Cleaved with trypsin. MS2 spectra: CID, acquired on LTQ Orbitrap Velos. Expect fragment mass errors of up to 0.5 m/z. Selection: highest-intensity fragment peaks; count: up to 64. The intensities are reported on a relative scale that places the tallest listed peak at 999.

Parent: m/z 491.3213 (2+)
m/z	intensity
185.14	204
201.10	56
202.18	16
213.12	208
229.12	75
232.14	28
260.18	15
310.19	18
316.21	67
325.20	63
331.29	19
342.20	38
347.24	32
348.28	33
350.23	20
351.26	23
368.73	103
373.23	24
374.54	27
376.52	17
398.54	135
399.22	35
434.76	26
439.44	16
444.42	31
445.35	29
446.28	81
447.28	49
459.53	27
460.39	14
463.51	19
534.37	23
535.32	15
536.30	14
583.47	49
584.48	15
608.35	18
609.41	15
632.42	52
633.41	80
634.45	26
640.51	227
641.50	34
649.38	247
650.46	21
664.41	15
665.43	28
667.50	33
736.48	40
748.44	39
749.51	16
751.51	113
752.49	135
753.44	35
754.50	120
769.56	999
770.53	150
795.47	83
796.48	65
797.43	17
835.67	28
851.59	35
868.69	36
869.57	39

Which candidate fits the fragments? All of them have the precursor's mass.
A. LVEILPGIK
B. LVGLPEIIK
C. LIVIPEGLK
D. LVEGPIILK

Candidate D.

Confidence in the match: 99%
Labelled peaks: 769.56 = y7, 640.51 = y6, 213.12 = b2, 185.14 = a2, 770.53 = y7+i, 752.49 = y7-NH3, 751.51 = y7-H2O, 583.47 = y5, 342.20 = b3, 868.69 = y8, 399.22 = b4, 851.59 = y8-NH3, 753.44 = y7-NH3+i, 641.50 = y6+i, 835.67 = b8, 373.23 = y3, 584.48 = y5+i